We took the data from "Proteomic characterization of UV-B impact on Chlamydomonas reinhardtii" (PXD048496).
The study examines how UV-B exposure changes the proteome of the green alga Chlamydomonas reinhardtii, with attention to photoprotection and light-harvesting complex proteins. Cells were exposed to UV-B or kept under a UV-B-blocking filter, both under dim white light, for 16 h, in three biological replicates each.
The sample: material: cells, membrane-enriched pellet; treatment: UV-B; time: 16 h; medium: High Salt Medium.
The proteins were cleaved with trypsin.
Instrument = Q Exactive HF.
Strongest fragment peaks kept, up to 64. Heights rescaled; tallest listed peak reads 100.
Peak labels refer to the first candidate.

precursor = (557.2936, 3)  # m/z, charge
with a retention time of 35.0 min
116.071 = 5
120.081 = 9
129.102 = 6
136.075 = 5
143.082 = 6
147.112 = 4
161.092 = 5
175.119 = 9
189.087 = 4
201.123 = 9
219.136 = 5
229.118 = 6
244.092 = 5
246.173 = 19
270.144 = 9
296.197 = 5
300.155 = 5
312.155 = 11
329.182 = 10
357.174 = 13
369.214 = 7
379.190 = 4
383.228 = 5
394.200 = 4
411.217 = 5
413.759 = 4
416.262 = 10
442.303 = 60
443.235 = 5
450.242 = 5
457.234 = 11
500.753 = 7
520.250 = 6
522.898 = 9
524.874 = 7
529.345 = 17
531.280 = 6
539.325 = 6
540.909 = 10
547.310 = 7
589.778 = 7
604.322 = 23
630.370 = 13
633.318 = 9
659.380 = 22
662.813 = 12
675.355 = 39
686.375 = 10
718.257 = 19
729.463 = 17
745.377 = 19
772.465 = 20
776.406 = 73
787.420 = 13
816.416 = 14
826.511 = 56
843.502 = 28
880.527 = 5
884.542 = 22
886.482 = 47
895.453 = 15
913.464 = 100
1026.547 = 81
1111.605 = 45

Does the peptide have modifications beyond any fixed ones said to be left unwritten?
None.

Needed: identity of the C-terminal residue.
That is arginine (R).

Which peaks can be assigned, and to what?
120.08 -> imm. F, 161.09 -> a2, 175.12 -> y1, 189.09 -> b2, 244.09 -> int(GAD), 300.16 -> int(ADL), 357.17 -> int(GADL), 450.24 -> y3, 457.23 -> y8++, 547.31 -> y4, 604.32 -> y5, 675.36 -> y6, 776.41 -> y7, 895.45 -> y8-H2O, 913.46 -> y8, 1026.55 -> y9

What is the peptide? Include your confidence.
STGADLVIHTAGPFQR
Certainty: confident, 99%
Looks chimeric with: AGTGPSLLAAVR [z=2] - 416.26 -> y4, 529.35 -> y5, 729.46 -> y7, 826.51 -> y8